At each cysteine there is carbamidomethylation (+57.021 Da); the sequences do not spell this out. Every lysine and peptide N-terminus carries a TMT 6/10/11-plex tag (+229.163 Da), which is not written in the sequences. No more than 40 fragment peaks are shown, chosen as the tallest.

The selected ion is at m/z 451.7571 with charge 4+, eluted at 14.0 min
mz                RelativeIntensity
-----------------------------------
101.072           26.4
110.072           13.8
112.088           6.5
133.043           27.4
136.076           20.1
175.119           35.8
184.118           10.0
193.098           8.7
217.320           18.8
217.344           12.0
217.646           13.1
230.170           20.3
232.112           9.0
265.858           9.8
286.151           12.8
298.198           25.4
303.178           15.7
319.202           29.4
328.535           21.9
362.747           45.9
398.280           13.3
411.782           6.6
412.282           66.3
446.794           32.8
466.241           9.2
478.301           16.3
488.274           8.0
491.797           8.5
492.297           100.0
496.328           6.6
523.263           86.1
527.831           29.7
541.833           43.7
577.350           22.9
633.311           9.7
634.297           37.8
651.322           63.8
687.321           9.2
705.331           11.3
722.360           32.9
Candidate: HKVCVAQGYQR
Estimated probability: 99%
Monoisotopic mass: 1802.9980 Da
Error: +0.7 ppm
From protein: SPARC/osteonectin, cwcv and kazal like domains proteoglycan 2 (Spock2, A0ABK0M3A9)
Organism: Rattus norvegicus
Fragment matches: 101.072 = immonium Q, 110.072 = immonium H, 112.088 = immonium R-NH3, 133.043 = immonium C(cam), 136.076 = immonium Y, 175.119 = y1, 184.118 = b1²⁺, 230.170 = tag ion, 286.151 = y2-NH3, 303.178 = y2, 328.535 = b4³⁺, 362.747 = b2²⁺, 412.282 = b3²⁺, 466.241 = y3, 492.297 = b4²⁺, 523.263 = y4, 541.833 = b5²⁺, 577.350 = b6²⁺, 634.297 = y5-NH3, 651.322 = y5, 705.331 = y6-NH3, 722.360 = y6

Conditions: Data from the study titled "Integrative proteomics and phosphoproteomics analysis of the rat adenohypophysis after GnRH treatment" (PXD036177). Derived from Rattus norvegicus. Sample details: material: adenohypophysis; multiplexed conditions: negative control and GnRH (gonadorelin) treated. Digestion: trypsin. Fragment spectra were generated by HCD and measured on Q Exactive HF.